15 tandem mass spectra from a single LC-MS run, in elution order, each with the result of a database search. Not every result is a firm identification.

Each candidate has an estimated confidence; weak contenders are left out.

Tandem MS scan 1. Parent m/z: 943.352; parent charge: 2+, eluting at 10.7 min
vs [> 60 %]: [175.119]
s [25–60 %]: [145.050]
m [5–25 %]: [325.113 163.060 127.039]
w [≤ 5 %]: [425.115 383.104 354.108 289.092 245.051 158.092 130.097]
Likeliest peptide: none found

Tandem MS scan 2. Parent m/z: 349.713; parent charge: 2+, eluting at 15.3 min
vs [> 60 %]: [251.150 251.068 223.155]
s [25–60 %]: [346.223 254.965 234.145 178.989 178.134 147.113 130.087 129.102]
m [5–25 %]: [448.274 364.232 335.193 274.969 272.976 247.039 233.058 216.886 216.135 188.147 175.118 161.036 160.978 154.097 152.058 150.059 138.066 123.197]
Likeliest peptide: none found

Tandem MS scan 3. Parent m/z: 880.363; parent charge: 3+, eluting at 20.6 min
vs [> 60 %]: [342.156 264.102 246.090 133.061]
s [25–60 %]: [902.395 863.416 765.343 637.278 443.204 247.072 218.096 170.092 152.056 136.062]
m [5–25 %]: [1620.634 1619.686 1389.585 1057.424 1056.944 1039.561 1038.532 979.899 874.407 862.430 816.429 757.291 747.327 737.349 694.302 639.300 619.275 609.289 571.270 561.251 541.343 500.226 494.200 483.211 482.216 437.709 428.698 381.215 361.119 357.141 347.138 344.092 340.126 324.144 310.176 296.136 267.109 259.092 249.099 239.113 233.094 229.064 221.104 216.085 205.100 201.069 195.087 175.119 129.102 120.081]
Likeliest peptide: unknown

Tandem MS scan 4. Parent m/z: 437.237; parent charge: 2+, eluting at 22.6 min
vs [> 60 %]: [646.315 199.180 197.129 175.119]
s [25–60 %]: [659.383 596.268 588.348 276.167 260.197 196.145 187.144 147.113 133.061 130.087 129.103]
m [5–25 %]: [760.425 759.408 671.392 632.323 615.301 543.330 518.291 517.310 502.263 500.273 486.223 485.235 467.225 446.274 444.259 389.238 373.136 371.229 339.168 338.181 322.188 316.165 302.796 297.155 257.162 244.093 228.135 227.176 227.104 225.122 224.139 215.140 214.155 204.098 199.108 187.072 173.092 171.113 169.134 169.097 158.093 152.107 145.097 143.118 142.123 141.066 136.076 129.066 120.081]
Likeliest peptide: QLNEELK (fairly high, 90%)
Mods: none
Order not shown by the fragments: Q1-L2, N3-E4
Fragment matches: 129.103: y1-H2O; 130.087: y1-NH3; 147.113: y1; 214.155: a2; 224.139: b2-H2O; 225.122: b2-NH3; 260.197: y2; 338.181: b3-H2O; 339.168: b3-NH3; 371.229: y3-H2O; 373.136: int. NEE; 389.238: y3; 467.225: b4-H2O; 485.235: b4; 500.273: y4-H2O; 596.268: b5-H2O; 615.301: y5-NH3; 632.323: y5

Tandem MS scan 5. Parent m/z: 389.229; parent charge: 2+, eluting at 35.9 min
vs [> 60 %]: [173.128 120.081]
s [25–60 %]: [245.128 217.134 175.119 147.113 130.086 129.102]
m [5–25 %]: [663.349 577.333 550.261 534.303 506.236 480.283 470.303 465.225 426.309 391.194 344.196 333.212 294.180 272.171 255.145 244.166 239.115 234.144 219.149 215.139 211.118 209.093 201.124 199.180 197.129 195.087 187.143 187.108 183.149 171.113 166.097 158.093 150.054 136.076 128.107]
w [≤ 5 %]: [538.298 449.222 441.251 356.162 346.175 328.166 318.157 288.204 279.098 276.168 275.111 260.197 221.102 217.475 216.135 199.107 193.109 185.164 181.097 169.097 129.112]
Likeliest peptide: TVPFVSK (medium, 75%)
Fragment matches: 120.081: Imm-F; 129.102: y1-H2O; 130.086: y1-NH3; 147.113: y1; 173.128: a2; 201.124: b2; 216.135: y2-H2O; 234.144: y2; 333.212: y3; 344.196: int. VPF; 480.283: y4; 577.333: y5

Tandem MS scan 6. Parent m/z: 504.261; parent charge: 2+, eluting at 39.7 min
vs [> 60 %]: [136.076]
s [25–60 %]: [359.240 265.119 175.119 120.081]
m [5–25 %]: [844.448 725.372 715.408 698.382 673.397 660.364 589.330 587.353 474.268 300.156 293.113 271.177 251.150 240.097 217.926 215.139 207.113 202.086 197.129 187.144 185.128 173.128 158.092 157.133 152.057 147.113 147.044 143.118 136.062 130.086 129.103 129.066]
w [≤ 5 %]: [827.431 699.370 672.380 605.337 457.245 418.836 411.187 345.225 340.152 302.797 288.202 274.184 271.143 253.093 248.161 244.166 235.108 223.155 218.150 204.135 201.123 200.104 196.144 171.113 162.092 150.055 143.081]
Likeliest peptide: YEQIDAIR (high, 99%)
Mods: none
Order not shown by the fragments: none
Fragment matches: 136.076: Imm-Y; 157.133: int. AI-CO; 158.092: y1-NH3; 175.119: y1; 185.128: int. AI; 265.119: a2; 271.177: y2-NH3; 288.202: y2; 293.113: b2; 300.156: int. IDA; 359.240: y3; 457.245: y4-NH3; 474.268: y4; 587.353: y5; 698.382: y6-NH3; 715.408: y6; 827.431: y7-NH3; 844.448: y7

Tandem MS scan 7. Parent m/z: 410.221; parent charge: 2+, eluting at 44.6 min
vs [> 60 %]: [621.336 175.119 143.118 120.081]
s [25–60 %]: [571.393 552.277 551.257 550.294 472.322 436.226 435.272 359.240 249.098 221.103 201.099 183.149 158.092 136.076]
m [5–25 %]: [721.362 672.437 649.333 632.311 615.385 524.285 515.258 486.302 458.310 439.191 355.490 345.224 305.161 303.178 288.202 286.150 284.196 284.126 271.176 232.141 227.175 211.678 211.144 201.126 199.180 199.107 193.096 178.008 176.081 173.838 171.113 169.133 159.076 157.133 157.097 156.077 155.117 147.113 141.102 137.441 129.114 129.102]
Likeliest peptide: TPADLFR (low, 55%)
Fragment matches: 120.081: Imm-F; 129.114: Imm-R; 158.092: y1-NH3; 171.113: a2; 175.119: y1; 199.107: b2; 284.126: int. PAD; 305.161: y2-NH3; 435.272: y3; 550.294: y4; 621.336: y5

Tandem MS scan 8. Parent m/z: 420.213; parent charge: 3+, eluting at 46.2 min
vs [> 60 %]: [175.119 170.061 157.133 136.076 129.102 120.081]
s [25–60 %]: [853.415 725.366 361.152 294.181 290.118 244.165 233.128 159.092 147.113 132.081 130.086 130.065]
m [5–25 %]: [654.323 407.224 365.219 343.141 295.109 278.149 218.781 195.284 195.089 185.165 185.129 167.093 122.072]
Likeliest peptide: unassigned

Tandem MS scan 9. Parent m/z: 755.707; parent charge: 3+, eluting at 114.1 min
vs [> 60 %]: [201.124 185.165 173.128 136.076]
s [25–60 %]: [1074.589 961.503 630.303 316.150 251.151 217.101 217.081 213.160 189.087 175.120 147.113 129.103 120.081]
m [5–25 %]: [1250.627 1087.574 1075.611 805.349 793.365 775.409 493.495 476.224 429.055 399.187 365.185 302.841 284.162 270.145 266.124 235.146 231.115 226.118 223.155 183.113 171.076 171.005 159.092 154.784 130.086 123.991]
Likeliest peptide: IVSEVTSLLTDENAYHQMSK (fairly high, 90%)
Mods: none
Order not shown by the fragments: I1-V2, S3-A14, H16-Q17, M18-S19
Fragment matches: 129.103: y1-H2O; 130.086: y1-NH3; 136.076: Imm-Y; 147.113: y1; 185.165: a2; 213.160: b2; 316.150: int. VSE; 365.185: y3; 630.303: y5; 793.365: y6

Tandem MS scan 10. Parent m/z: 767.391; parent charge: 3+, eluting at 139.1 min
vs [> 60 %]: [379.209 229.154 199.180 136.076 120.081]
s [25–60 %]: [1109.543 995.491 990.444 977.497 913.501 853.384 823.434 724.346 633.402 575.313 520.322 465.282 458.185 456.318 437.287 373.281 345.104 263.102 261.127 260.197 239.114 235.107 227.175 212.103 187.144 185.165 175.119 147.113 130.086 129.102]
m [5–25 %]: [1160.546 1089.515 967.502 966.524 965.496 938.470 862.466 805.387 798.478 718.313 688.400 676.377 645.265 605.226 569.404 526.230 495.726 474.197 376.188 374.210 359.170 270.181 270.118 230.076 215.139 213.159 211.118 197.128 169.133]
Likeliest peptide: unknown

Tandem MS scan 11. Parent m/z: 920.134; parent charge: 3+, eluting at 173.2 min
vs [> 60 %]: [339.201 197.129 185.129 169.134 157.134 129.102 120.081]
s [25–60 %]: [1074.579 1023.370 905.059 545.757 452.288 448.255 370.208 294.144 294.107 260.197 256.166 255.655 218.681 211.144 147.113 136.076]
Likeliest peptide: no peptide assigned

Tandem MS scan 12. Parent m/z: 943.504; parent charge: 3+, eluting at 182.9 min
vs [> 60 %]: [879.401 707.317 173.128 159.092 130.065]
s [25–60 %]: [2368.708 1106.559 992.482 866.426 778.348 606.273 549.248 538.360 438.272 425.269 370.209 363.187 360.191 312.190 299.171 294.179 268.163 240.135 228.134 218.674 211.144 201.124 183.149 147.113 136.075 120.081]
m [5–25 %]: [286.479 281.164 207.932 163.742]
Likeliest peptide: unassigned

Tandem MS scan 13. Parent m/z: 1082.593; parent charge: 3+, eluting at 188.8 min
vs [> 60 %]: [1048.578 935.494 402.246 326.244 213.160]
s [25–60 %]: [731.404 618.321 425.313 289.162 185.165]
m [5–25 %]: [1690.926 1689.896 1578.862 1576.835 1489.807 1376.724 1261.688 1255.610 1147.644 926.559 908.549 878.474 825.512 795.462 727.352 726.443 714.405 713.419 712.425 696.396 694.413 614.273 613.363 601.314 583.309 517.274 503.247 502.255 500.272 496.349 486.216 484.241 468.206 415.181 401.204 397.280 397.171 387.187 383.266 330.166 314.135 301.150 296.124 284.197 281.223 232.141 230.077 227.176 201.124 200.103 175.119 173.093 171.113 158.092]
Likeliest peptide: none found

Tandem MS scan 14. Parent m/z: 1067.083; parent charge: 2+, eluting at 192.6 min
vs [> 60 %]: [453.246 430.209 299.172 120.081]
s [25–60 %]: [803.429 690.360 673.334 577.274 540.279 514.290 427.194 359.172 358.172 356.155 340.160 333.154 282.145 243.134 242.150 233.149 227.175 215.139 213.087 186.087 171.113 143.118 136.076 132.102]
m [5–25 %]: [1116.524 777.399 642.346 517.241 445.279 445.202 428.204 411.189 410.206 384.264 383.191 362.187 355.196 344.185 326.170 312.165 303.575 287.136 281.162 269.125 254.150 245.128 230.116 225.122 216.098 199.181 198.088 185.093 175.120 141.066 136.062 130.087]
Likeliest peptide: unknown

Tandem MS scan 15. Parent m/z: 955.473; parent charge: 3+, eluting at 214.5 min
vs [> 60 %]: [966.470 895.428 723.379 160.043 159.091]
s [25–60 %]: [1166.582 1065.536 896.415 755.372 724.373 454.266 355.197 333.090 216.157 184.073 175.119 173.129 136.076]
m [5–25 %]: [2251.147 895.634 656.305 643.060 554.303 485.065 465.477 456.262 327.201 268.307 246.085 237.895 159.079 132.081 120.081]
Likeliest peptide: no peptide assigned

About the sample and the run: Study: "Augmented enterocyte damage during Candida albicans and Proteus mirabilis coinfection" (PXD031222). The study covers Candida albicans and Proteus mirabilis HI4320. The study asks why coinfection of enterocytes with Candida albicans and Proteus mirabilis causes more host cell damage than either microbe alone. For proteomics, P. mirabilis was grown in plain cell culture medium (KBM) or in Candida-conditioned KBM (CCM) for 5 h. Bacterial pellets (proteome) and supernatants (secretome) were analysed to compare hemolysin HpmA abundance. Conditions of this sample: strain: HI4320; medium: KBM cell culture medium; treatment: none (unconditioned medium); time: 5 h. Digest: trypsin. Instrument = Q Exactive HF.